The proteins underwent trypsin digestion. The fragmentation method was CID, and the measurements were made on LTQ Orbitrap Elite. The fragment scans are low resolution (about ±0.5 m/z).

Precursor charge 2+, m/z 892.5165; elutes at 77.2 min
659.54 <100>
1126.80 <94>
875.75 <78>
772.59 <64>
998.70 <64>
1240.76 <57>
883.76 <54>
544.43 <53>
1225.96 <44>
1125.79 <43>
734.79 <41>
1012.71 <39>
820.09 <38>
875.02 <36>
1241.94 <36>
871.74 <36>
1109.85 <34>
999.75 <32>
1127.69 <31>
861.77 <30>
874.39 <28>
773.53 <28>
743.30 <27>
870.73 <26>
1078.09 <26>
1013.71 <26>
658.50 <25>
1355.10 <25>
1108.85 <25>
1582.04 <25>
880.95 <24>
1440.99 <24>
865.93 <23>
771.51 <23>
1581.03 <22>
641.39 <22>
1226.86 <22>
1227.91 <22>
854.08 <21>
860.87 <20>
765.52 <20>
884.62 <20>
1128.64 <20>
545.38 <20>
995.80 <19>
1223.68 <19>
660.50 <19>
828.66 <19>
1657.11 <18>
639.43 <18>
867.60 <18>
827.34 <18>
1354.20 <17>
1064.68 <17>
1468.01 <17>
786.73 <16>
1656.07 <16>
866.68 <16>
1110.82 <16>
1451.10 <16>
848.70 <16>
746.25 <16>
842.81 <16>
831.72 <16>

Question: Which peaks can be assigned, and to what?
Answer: 659.54 y6, 1126.80 y10, 772.59 y7, 998.70 y9, 1240.76 b11, 883.76 p-H2O++, 544.43 y5, 1225.96 y11, 1125.79 b10, 734.79 b13++, 1012.71 b9, 1241.94 b11 M+1, 999.75 y9 M+1, 1127.69 y10 M+1, 773.53 y7 M+1, 1013.71 b9 M+1, 658.50 b6, 1108.85 b10-NH3 or y10-H2O, 1582.04 b14 M+1, 1440.99 y13, 771.51 y14++, 1581.03 b14, 641.39 b6-NH3, 1226.86 y11 M+1, 545.38 y5 M+1, 660.50 y6 M+1, 828.66 y15++, 1657.11 y15 M+1, 1468.01 b13, 1656.07 y15

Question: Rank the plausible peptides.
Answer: KNTSQVQILIDNLLGK
Chance of being right: 99%
Close rivals: none close

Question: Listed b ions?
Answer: b6, b9, b10, b11, b13 and b14.

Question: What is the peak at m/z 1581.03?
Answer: At m/z 1581.03 the ion is b14, which denotes the first 14 residues (KNTSQVQILIDNLL), charge 1+.

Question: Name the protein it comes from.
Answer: DUF4132 domain-containing protein (KRQ00_003468, A0A9P3WVS3), residues 614 to 629 (not unique: other genes encoding it, 6).

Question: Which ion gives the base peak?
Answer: It is y6 at m/z 659.54: the last 6 residues (DNLLGK), charge 1+.